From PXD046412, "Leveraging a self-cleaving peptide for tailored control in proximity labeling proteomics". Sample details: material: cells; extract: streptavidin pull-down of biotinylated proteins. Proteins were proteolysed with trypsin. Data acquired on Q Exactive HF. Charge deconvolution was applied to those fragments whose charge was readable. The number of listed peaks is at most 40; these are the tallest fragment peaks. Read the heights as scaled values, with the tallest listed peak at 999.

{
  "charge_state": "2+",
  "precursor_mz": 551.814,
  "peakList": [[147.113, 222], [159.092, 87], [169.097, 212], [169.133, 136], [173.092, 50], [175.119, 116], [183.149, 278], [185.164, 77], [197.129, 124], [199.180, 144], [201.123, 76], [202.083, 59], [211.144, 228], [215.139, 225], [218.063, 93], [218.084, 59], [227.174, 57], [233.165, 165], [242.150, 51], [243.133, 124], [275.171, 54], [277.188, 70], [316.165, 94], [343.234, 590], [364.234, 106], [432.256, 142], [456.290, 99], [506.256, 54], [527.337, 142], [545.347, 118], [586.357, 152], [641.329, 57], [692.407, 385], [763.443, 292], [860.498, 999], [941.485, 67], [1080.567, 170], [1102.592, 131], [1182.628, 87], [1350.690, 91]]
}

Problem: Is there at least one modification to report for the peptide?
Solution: No, nothing to report.

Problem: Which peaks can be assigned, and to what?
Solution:
175.119	y1
432.256	y4
692.407	y6
763.443	y7
860.498	y8
243.133	b2
215.139	a2
316.165	PAF internal

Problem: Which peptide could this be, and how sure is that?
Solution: LEPAFLSGLR
Conf.: high, 99%
Other contenders: n/a

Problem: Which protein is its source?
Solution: Transformation/transcription domain-associated protein (TRRAP, Q9Y4A5), residues 2439 to 2448.

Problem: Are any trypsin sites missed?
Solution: There are none.